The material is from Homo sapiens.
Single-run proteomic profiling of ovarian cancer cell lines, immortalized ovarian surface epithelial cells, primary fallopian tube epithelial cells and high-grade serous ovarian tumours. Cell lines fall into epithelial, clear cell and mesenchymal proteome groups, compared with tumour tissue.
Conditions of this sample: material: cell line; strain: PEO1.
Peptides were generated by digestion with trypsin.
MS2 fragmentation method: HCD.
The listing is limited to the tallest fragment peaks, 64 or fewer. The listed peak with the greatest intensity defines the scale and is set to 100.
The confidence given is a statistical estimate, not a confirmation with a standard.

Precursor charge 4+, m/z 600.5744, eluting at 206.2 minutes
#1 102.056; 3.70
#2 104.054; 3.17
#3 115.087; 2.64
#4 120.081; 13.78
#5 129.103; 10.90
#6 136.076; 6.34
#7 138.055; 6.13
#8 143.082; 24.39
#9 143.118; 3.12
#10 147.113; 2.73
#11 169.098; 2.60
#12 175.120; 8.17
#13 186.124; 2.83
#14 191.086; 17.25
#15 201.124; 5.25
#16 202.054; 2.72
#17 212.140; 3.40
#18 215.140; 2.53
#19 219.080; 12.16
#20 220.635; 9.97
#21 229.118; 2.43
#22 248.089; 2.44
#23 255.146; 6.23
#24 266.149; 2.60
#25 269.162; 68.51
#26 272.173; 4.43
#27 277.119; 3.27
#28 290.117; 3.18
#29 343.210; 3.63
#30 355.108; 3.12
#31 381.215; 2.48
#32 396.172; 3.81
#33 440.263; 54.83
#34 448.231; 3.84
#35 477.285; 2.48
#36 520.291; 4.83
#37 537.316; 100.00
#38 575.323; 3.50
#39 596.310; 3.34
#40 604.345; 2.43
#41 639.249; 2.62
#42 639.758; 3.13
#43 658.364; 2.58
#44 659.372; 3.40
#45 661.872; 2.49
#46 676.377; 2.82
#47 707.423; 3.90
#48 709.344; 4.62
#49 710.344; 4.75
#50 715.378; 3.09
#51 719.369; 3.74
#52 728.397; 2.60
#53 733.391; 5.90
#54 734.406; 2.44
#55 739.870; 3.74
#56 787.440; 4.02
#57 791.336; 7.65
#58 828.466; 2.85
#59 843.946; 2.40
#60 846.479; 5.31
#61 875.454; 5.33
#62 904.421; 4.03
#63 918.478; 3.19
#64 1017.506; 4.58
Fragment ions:
mz,ion
175.12,y1 +R
272.17,y2 +P
343.21,y3 +A
440.26,y4 +P
220.64,y4^2
537.32,y5 +P
269.16,y5^2
707.42,y7 +GI
219.08,b2 +AM(ox)
791.34,b7
396.17,b7^2
904.42,b8 +L
1017.51,b9 +L
739.87,b13^2
875.45,b16^2 +LTG
255.15,y2-NH3
520.29,y5-NH3
191.09,a2
169.10,internal-PA
186.12,internal-GK
215.14,internal-LT
266.15,internal-PPA
277.12,internal-FE
102.06,immonium E
104.05,immonium M
120.08,immonium F
Peptide candidates:
1) AM(ox)TKDNNLLGKFELTGIPPAPR: high
Modified residues: oxidation on M2
Explained intensity: 69%
Cleavages seen: 12 of 21
Protein match: Heat shock cognate 71 kDa protein (HSPA8, P11142)
Residues: 448-469
Order not shown by the fragments: A1-M2, T3-N7, G10-E13, L14-T15